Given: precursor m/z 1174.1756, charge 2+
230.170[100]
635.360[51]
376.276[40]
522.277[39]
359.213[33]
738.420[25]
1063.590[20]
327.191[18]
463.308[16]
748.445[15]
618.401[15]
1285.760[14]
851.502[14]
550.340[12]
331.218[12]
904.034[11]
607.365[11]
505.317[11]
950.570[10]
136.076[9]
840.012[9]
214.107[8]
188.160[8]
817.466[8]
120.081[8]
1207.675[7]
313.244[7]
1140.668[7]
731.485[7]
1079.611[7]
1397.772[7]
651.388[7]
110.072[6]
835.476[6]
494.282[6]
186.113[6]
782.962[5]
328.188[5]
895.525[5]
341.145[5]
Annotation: y1 +K(+229.16) 376.28, y2 +S 463.31, y3 +S 550.34, y4 +T 651.39, y5 +S 738.42, y6 +I 851.50, y7 +V 950.57, y8 +E 1079.61, y9 +Q 1207.68, b7 1140.67, b9 +QE 1397.77, int IVD 328.19, tag ion 230.17
Interpretation: (+229.16)-IIVDELK(+100.02)QEVISTSSK(+229.16) - more likely than not
Precursor neutral mass: 2346.337 Da

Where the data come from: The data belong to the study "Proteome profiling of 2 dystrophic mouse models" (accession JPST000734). Sampled organism(s): Mus musculus. Sample details: strain: C57BL/6 background; material: tibialis anterior muscle; health: mixed: healthy and Duchenne muscular dystrophy models; multiplexed genotypes: wild type, mdx, mdx52 (3 mice each); fraction: IEF fraction 17. Digestion of the proteins employed trypsin. The mass spectrometer used was Q Exactive, with HCD as the fragmentation method.